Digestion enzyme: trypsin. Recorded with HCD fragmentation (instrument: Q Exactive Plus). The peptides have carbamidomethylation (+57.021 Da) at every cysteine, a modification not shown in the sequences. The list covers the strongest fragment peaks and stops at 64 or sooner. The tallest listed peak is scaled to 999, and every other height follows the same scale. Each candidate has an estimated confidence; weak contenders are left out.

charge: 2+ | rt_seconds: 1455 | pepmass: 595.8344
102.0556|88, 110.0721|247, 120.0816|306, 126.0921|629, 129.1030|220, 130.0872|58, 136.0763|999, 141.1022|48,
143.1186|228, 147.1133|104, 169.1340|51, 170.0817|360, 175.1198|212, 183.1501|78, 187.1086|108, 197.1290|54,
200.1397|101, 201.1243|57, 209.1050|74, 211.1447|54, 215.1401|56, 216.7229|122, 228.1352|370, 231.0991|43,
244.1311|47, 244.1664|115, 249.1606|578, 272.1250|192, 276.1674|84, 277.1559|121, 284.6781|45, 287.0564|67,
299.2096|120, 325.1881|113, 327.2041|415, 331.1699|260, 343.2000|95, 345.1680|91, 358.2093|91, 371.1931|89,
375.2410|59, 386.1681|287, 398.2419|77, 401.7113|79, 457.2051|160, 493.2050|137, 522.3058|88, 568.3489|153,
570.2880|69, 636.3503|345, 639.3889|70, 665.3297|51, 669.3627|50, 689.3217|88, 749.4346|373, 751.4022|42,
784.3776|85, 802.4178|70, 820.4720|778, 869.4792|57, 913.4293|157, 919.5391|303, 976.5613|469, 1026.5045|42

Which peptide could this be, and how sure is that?
K(mal)GVAINFVTR
Match probability: 99%

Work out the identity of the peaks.
120.0816 imm F | 175.1198 y1 | 187.1086 a1 | 228.1352 int. GVA | 244.1311 a2 | 272.1250 b2 | 276.1674 y2 | 343.2000 a3 | 358.2093 y3-17 | 371.1931 b3 | 375.2410 y3 | 398.2419 int. VAIN | 522.3058 y4 | 636.3503 y5 | 669.3627 b6 | 749.4346 y6 | 820.4720 y7 | 919.5391 y8 | 976.5613 y9

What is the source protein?
Eukaryotic initiation factor 4A (Q41741), residues 373 to 382 (not unique: other genes encoding it, 11).

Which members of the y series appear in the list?
y1, y2, y3, y4, y5, y6, y7, y8 and y9.

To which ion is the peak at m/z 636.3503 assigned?
m/z 636.3503 is labelled y5, which refers to the last 5 residues (NFVTR), charge 1+.

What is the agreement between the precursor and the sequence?
Theoretical m/z 595.8300; mass error +7.3 ppm.